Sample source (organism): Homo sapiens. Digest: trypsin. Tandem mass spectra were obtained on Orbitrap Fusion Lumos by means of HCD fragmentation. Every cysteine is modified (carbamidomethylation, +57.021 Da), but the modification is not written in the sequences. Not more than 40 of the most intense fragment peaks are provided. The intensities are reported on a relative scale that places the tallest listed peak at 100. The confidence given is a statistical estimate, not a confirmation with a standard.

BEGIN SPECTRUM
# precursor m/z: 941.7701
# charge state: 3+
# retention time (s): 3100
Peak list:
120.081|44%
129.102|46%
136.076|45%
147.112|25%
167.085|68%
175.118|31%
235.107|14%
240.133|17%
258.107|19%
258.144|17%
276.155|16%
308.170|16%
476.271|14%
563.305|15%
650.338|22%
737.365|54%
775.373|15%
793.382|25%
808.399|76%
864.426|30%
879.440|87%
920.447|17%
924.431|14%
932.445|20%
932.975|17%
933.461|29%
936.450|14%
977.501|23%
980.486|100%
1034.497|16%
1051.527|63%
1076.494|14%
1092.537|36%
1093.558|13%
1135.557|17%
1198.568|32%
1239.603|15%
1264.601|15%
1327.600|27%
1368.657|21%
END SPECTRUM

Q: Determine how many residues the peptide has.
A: It has 25 residues.

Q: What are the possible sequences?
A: EKLCYVALDFEQEM(+15.99)ATAASSSSLEK
Reliability: firm

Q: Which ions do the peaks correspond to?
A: {"y1": 147.112, "y2": 276.155, "y4": 476.271, "y5": 563.305, "y6": 650.338, "y7": 737.365, "y8": 808.399, "y9": 879.440, "y10": 980.486, "y11": 1051.527, "y12": 1198.568, "y13": 1327.600, "b2": 258.144, "b6": 793.382, "b7": 864.426, "b8": 977.501, "b9": 1092.537, "b10": 1239.603, "b11": 1368.657, "y1-H2O": 129.102, "y11-NH3": 1034.497, "b2-H2O": 240.133, "b6-H2O": 775.373, "internal EQ": 258.107, "Imm-F": 120.081, "Imm-Y": 136.076}

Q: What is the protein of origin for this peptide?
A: Actin, cytoplasmic 2 (ACTG1, P63261), residues 214 to 238 (shared; other genes: 2).

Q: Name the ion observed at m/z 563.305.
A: m/z 563.305, ion y5, the last 5 residues (SSLEK), charge 1+.

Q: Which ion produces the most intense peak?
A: The m/z 980.486 peak is y10, meaning the last 10 residues (TAASSSSLEK), charge 1+.

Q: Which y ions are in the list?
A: y1, y2, y4, y5, y6, y7, y8, y9, y10, y11, y12 and y13.